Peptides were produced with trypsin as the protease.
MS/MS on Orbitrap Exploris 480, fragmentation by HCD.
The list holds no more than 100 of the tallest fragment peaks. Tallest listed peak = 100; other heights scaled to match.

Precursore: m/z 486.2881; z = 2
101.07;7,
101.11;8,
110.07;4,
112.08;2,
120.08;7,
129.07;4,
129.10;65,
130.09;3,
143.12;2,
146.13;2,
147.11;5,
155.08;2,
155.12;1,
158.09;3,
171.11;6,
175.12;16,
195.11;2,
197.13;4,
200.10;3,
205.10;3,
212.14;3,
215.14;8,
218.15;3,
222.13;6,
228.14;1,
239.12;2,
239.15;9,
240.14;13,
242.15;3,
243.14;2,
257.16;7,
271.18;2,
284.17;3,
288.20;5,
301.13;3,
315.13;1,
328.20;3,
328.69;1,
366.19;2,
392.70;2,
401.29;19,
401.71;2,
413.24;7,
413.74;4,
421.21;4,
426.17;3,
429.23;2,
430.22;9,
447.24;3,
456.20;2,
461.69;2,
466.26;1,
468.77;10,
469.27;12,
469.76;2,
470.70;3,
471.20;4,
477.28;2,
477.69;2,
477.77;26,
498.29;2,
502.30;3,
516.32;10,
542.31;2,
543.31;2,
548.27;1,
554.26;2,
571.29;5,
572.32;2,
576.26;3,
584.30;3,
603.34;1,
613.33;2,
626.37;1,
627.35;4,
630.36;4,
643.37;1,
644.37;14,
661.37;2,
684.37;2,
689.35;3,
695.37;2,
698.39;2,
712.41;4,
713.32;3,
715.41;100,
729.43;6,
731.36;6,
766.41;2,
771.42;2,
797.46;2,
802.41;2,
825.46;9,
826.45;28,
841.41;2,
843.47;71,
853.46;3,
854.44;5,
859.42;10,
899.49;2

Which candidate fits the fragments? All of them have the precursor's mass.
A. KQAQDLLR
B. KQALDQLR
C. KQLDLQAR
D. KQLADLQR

Option A, KQAQDLLR.

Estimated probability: 99%
Ions assigned: [(175.12, "y(1)+"), (288.20, "y(2)+"), (401.29, "y(3)+"), (516.32, "y(4)+"), (644.37, "y(5)+"), (715.41, "y(6)+"), (843.47, "y(7)+"), (257.16, "b(2)+"), (328.20, "b(3)+"), (571.29, "b(5)+"), (684.37, "b(6)+"), (797.46, "b(7)+"), (158.09, "y(1)-NH3+"), (271.18, "y(2)-NH3+"), (626.37, "y(5)-H2O+"), (627.35, "y(5)-NH3+"), (825.46, "y(7)-H2O+"), (826.45, "y(7)-NH3+"), (239.15, "b(2)-H2O+"), (240.14, "b(2)-NH3+"), (554.26, "b(5)-NH3+"), (101.11, "a(1)+"), (477.28, "parent-H2O++"), (477.77, "parent-NH3++"), (200.10, "internal-QA"), (315.13, "internal-AQD"), (101.07, "imm. Q")]
Likely interfering peptide: LGAFHYHK [z=2] - y(1)+ 147.11, b(2)+ 171.11, b(3)+ 242.15, y(2)+ 284.17, y(4)+ 584.30, b(6)+ 689.35, y(7)+ 859.42